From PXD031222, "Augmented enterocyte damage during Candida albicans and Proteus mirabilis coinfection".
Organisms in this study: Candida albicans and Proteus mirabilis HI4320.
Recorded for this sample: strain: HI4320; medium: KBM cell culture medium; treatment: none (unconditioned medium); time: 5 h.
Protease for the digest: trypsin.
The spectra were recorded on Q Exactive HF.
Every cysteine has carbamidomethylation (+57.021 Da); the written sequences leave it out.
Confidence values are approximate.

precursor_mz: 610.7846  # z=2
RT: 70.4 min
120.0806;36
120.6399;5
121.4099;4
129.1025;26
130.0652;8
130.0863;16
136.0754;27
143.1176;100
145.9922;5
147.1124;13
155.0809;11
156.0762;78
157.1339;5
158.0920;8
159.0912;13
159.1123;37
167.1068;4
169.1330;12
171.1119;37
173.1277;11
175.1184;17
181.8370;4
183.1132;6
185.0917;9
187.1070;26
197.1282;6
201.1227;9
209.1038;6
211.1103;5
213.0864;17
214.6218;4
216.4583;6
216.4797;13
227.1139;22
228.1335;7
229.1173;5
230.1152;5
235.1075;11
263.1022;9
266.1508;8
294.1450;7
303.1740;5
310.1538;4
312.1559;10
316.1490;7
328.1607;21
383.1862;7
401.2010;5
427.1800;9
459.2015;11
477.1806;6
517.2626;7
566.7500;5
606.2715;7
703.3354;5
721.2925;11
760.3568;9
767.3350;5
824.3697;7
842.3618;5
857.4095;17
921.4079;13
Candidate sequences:
1. AVETVDFMTAH | near certain
Error: +0.3 ppm
Matched intensity: 50%
Organism: Proteus mirabilis
Observed mass: 1219.555 Da
Termini: one end was not made by the enzyme
Annotated peaks: 143.1176 -> a2, 156.0762 -> y1, 171.1119 -> b2, 120.0806 -> F immonium, 227.1139 -> y2, 328.1607 -> y3, 921.4079 -> y8, 235.1075 -> int. DF-CO, 459.2015 -> y4, 173.1277 -> int. TV-CO, 721.2925 -> y6, 263.1022 -> int. DF, 201.1227 -> int. TV, 316.1490 -> int. TVD, 606.2715 -> y5, 383.1862 -> b4-H2O, 209.1038 -> y2-H2O, 183.1132 -> int. TV-H2O, 229.1173 -> int. VE, 401.2010 -> b4, 310.1538 -> y3-H2O